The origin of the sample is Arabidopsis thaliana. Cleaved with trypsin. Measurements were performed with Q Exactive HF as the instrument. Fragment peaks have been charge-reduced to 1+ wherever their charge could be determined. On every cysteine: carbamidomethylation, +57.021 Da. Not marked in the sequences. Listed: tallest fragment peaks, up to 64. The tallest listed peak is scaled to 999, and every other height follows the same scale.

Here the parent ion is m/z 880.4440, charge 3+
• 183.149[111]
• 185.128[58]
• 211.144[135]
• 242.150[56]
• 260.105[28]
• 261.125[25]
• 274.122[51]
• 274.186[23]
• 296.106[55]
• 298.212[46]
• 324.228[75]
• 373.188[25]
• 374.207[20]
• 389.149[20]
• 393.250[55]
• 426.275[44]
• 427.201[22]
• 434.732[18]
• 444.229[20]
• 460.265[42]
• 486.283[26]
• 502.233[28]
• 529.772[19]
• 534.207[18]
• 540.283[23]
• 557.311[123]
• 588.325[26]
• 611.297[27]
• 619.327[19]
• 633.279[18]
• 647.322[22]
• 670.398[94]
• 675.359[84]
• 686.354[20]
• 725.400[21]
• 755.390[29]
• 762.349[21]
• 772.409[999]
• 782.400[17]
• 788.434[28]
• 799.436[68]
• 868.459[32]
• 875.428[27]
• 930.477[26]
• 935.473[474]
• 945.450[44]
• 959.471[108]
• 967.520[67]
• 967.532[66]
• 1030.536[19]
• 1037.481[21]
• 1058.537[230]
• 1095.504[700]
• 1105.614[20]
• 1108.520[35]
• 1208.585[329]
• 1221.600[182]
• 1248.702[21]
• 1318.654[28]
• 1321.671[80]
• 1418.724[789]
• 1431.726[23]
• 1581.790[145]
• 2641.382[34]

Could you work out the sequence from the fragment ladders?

Precursor (3+) at m/z 880.4440: neutral mass 2638.310 Da.

Starting from water plus a proton (19.018), the y series reads from the C-terminus:
y2 274.186: +255.168 = a gap, perhaps R + V
y3 460.265: +186.079 = W
y4 588.325: +128.060 = Q
y5 675.359: +87.034 = S
y6 772.409: +97.050 = P
y7 935.473: +163.064 = Y
y8 1095.504: +160.031 = C(+57.02)
y9 1208.585: +113.081 = L/I
y10 1321.671: +113.086 = L/I
y11 1418.724: +97.053 = P
y12 1581.790: +163.066 = Y
What remains between the final y ion and the whole peptide (MH+)? 1057.53 = a gap, left open

The b ions, taken from the N-terminus, build up from a proton (1.007):
b2 185.128: +184.121 = a gap, perhaps A + L/I
b3 298.212: +113.084 = L/I
b4 426.275: +128.063 = Q
b5 557.311: +131.036 = M
b6 670.398: +113.087 = L/I
b7 799.436: +129.038 = E
b8 959.471: +160.035 = C(+57.02)
b9 1058.537: +99.066 = V
b10 1221.600: +163.063 = Y
b11 1318.654: +97.054 = P
b12 1431.726: +113.072 = L/I

From these steps alone: {184.121}LQMLECVYPLLCYPSQW{255.168}. Leu and Ile weigh the same, so both are written L.

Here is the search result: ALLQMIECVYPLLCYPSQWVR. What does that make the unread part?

AL weighs 184.121, for the gap of 184.121.
VR weighs 255.170, for the gap of 255.168.
Its calculated mass is 2638.311 Da, and the precursor gives 2638.310.

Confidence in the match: confident
What each peak is:
183.149,internal PL-28
185.128,b2
211.144,internal PL
242.150,internal LQ
260.105,internal QM
261.125,internal YP
274.122,internal LC
274.186,y2
298.212,b3
324.228,internal PLL
373.188,internal LQM
374.207,internal YPL
389.149,internal ECV
426.275,b4
460.265,y3
502.233,internal QMIE
534.207,internal MIEC
540.283,b5-17
557.311,b5
588.325,y4
647.322,internal PLLCY
670.398,b6
675.359,y5
755.390,y6-17
772.409,y6
799.436,b7
935.473,y7
959.471,b8
1030.536,a9
1058.537,b9
1095.504,y8
1208.585,y9
1221.600,b10
1318.654,b11
1321.671,y10
1418.724,y11
1431.726,b12
1581.790,y12